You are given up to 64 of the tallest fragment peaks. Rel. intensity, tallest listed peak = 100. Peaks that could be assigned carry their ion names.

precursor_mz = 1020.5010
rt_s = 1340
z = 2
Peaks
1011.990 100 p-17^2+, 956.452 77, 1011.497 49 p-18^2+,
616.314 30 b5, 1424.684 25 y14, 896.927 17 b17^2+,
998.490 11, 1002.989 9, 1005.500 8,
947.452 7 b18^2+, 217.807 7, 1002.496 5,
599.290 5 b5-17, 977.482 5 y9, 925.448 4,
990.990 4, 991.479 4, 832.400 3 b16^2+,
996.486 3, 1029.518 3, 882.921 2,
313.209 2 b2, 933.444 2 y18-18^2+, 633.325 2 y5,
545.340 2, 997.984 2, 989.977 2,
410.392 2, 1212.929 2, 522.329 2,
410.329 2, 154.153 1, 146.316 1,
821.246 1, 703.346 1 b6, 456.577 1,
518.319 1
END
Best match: RRSTDSSSSVSGSLQQETK
Confidence in the match: 0.90
Also possible: -
Mods: none; Molecular formula: C79H138N28O35; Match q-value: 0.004; Protein: Caspase activity and apoptosis inhibitor 1 (Caap1, Q8VDY9); Organism: Mus musculus; Observed mass: 2038.987 Da; Stretches of unproven order: S3-D5, S7-V10, S11-L14

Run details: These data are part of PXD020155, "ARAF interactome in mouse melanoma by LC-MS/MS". Sample origin: Mus musculus. Recorded for this sample: strain: NRAS-mutated mouse melanoma cells; material: cultured melanoma cells; medium: HAM F-12 with 10% fetal bovine serum; extract: anti-ARAF immunoprecipitation, on-bead tryptic digest. Protein cleavage by trypsin. The fragmentation method was HCD, and the measurements were made on Q Exactive HF-X.